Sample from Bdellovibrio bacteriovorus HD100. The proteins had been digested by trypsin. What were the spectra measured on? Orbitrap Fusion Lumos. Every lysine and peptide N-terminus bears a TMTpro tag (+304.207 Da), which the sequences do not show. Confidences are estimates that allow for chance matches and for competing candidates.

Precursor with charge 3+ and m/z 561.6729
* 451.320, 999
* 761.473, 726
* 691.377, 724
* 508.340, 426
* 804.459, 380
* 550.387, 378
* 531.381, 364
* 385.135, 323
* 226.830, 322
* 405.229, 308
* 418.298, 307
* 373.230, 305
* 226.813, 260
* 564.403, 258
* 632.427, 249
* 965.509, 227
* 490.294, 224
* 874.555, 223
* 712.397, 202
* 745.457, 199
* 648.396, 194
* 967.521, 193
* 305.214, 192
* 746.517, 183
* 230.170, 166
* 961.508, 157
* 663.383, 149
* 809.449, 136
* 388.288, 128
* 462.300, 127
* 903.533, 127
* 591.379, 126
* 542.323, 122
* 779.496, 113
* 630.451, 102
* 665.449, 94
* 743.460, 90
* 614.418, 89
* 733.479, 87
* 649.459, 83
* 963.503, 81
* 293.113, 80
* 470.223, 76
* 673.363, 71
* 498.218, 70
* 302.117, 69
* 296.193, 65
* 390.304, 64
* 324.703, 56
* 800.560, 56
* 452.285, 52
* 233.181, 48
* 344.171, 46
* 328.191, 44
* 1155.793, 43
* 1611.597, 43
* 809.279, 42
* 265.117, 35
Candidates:
1) LLTELPGM[Oxidation]GK 0.99
Mods: oxidation on M8
Chemical formula: C63[13C]14H133N13[15N]4O21S
Theoretical neutral mass: 1681.9934 Da
Precursor mass error: +2.1 ppm
Share of listed intensity explained: 47%
Backbone bonds with an ion: 9 of 9
From protein: Small ribosomal subunit protein uS4B (rpsD2, Q6MIP0)
Organism: Bdellovibrio bacteriovorus
Precursor neutral mass: 1681.997 Da
Order not fixed by the main ion series: none
Fragment assignments: y3-CH4SO^2+ (296.19), PGM[Oxidation] internal (302.12), intact tag (305.21), y3^2+ (328.19), y5-CH4SO^2+ (373.23), a1 (390.30), y5^2+ (405.23), b1 (418.30), y1 (451.32), y2 (508.34), b2 (531.38), y3-CH4SO (591.38), b3-H2O (614.42), b3 (632.43), y4-CH4SO (648.40), y4 (712.40), a4 (733.48), b4-H2O (743.46), b4 (761.47), y5 (809.45), b5 (874.56)